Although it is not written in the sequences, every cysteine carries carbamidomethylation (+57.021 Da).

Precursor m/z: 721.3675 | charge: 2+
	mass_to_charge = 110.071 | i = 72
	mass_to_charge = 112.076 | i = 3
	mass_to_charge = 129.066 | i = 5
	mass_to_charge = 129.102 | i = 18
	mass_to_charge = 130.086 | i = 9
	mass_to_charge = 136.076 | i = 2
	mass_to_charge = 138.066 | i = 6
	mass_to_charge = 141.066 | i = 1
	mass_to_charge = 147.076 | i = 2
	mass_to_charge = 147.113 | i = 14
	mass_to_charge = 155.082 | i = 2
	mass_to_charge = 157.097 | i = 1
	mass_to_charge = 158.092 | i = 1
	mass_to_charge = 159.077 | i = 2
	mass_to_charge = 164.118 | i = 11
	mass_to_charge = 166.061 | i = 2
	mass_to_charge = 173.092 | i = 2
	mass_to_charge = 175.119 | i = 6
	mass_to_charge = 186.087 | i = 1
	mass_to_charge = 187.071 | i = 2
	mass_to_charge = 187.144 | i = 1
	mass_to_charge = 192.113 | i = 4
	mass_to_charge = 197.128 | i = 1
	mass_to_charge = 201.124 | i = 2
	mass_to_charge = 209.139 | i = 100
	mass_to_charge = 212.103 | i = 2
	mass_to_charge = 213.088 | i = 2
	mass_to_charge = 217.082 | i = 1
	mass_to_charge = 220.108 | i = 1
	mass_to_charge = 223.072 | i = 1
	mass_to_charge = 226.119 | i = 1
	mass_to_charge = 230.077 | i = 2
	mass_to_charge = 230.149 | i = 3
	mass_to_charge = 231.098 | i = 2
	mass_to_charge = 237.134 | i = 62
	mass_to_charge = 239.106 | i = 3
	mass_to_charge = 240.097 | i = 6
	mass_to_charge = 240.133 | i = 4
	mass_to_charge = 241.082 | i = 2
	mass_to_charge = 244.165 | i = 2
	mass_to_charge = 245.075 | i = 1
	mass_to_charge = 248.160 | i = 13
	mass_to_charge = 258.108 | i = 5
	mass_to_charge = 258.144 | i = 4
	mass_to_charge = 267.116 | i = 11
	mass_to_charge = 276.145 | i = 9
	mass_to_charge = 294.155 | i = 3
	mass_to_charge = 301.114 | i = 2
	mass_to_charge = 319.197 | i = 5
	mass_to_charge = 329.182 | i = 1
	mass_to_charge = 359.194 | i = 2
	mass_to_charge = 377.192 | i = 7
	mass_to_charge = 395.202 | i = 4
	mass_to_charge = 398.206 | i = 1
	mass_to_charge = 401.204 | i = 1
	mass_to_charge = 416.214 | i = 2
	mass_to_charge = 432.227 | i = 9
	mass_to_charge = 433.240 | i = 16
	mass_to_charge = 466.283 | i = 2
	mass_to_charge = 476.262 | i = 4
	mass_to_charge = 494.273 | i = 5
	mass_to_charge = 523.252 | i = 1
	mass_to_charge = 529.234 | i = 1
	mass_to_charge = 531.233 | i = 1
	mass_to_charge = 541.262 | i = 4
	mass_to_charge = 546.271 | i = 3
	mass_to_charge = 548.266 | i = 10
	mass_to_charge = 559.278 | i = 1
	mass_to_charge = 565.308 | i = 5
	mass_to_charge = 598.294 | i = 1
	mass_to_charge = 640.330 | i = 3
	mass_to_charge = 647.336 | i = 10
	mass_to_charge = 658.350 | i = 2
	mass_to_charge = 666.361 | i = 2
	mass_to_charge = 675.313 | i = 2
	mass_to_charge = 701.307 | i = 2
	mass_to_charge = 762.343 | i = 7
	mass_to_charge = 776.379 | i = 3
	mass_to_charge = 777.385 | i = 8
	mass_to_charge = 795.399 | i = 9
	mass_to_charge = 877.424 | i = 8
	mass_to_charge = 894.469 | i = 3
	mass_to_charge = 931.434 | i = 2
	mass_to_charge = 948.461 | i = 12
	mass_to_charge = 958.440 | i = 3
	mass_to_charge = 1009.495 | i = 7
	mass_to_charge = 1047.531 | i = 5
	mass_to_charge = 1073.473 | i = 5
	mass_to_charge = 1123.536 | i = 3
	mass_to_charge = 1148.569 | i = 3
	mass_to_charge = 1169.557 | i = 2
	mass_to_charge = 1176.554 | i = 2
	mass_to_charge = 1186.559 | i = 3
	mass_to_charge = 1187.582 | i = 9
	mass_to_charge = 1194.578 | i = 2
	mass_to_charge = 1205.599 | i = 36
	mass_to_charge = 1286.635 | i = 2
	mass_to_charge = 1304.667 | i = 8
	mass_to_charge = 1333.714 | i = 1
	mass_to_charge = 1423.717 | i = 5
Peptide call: HVGTVATEVDNATK
ID confidence: 99%
Chemical formula: C60H100N18O23
Share of listed intensity explained: 79%
Backbone bonds with an ion: 13 of 13
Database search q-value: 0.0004
Protein's organism: Spodoptera frugiperda
Neutral mass: 1440.720 Da
Ion assignments:
imm. H: 110.071
y1-H2O: 129.102
y1-NH3: 130.086
int(GT-H2O): 141.066
y1: 147.113
int(AT-H2O): 155.082
int(VG): 157.097
int(NA-CO): 158.092
int(GT): 159.077
int(AT): 173.092
int(NA): 186.087
int(TV): 201.124
a2: 209.139
int(TE-H2O): 213.088
int(DN): 230.077
y2-H2O: 230.149
int(TE): 231.098
b2: 237.134
int(VGT-H2O): 240.133
y2: 248.160
int(VGT): 258.144
b3-H2O: 276.145
b3: 294.155
int(DNA): 301.114
y3: 319.197
int(GTVA): 329.182
b4-H2O: 377.192
b4: 395.202
b8++: 398.206
int(VATE): 401.204
y4-NH3: 416.214
y4: 433.240
b5-H2O: 476.262
b5: 494.273
y5: 548.266
b6: 565.308
y6: 647.336
b7: 666.361
y7: 776.379
b8-H2O: 777.385
b8: 795.399
y8: 877.424
b9: 894.469
y9-NH3: 931.434
y9: 948.461
b10: 1009.495
y10: 1047.531
b11: 1123.536
y11: 1148.569
b12-H2O: 1176.554
y12-H2O: 1187.582
b12: 1194.578
y12: 1205.599
y13: 1304.667

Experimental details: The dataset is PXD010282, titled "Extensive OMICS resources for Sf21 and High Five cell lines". Organisms in this study: Spodoptera frugiperda and Trichoplusia ni. The sample: strain: Sf21; material: cells; extract: tryptic peptides, high pH reversed-phase prefractionated; method: MaxQuant Andromeda peak list, HCD FTMS. The sample was digested using trypsin. Fragment m/z values are singly charged equivalents where a charge could be assigned, and as recorded otherwise.